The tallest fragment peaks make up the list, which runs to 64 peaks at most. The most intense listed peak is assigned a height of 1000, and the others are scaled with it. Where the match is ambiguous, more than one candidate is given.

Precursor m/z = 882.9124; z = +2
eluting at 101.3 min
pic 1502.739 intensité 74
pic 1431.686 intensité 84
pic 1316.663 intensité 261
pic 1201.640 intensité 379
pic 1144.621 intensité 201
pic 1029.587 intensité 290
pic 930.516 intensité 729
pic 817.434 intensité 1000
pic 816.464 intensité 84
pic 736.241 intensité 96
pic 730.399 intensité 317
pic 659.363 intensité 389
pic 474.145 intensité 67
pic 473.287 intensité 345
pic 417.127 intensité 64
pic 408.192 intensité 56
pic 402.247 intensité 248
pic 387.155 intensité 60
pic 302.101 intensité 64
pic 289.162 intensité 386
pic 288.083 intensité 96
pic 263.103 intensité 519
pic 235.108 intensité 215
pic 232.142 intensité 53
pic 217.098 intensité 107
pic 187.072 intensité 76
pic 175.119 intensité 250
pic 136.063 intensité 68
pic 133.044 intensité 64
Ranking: {"FDADDGDVLSAWALGGR": "99%"}
Molecular formula: C77H113N21O27
Calculated monoisotopic mass: 1763.8115 Da
Error: -0.7 ppm
Matched intensity: 93%
Protein match: Transcriptional regulator, LysR family (Pden_4256, A1B9X6)
Position in protein: 219-235
Protein's organism: Paracoccus denitrificans
Observed mass: 1763.810 Da
Labelled peaks:
y1	175.119
int DA	187.072
y2	232.142
a2	235.108
b2	263.103
int DDG	288.083
y3	289.162
int DAD	302.101
int DGDV	387.155
y4	402.247
int DADD	417.127
y5	473.287
y6	659.363
y7	730.399
b7	736.241
y8	817.434
y9	930.516
y10	1029.587
y11	1144.621
y12	1201.640
y13	1316.663
y14	1431.686
y15	1502.739

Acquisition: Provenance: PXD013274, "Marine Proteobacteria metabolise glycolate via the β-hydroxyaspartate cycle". Species of origin: Paracoccus denitrificans PD1222. Sample conditions: strain: PD1222; material: cells; time: mid-exponential phase; extract: SDS lysate, tryptic peptides (SP3). The peptides result from digestion with trypsin. The mass spectrometer used for acquisition was Q Exactive.